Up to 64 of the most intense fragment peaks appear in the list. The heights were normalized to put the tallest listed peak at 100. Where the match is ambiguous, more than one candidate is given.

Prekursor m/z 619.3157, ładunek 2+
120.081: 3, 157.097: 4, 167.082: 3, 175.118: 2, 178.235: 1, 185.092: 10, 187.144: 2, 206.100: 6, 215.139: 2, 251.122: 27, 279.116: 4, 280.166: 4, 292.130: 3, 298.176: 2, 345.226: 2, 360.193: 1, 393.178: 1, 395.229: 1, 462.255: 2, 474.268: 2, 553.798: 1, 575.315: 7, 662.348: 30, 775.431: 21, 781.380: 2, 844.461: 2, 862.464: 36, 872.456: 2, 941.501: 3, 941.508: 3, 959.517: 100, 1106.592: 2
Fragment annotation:
immonium F 120.081
int. PS-CO 157.097
int. PS-H2O 167.082
y1 175.118
int. PS 185.092
a2 251.122
b2 279.116
int. PSI-H2O 280.166
int. PSI 298.176
y3 345.226
y4 474.268
y10++ 553.798
y5 575.315
y6 662.348
y7 775.431
y8-H2O 844.461
y8 862.464
y9-H2O 941.508
y9 959.517
y10 1106.592
Top hit: MFPSISTEAVR
Match confidence: firm
Mods: none
Chemical formula: C54H88N14O17S
Monoisotopic mass: 1236.6173 Da
From protein: asparaginase (LOC113504784, A0A7E5WQV4)
Species: Trichoplusia ni
Order not fixed by the main ion series: A9-V10

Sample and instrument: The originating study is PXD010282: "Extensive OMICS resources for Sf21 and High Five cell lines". Organisms in this study: Spodoptera frugiperda and Trichoplusia ni. Sample details: strain: High Five; material: cells; extract: tryptic peptides, high pH reversed-phase prefractionated; method: MaxQuant Andromeda peak list, HCD FTMS. The protease used was trypsin. Where isotope peaks gave a fragment's charge, it was converted to its singly charged m/z.